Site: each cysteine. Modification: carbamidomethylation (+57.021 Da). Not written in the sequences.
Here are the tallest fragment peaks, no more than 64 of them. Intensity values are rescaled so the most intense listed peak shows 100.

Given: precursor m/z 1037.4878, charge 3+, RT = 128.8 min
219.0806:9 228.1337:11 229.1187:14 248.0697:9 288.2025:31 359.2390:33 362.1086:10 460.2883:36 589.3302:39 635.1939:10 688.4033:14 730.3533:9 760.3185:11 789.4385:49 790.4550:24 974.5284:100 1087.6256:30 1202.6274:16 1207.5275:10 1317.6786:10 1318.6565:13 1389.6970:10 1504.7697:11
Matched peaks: y2 +IR at 288.2025, y3 +A at 359.2390, y4 +T at 460.2883, y5 +E at 589.3302, y6 +V at 688.4033, y7 +T at 789.4385, y9 +GQ at 974.5284, y10 +L at 1087.6256, y11 +D at 1202.6274, y12 +D at 1317.6786, b2 +DI at 229.1187, b7 at 760.3185, SM internal at 219.0806, NL internal at 228.1337, SC internal at 248.0697
Rank 1: DISCNLGSMNIALSMDADDLGQTVETAIR (90%)
Molecular formula: C126H212N36O49S3
Monoisotopic mass: 3109.4366 Da
Mass error: +1.6 ppm
Share of listed intensity explained: 81%

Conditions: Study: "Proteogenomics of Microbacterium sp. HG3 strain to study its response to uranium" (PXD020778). Sample organism: Microbacterium sp. The sample: strain: HG3. The protease used was trypsin. Data were collected on Q Exactive HF.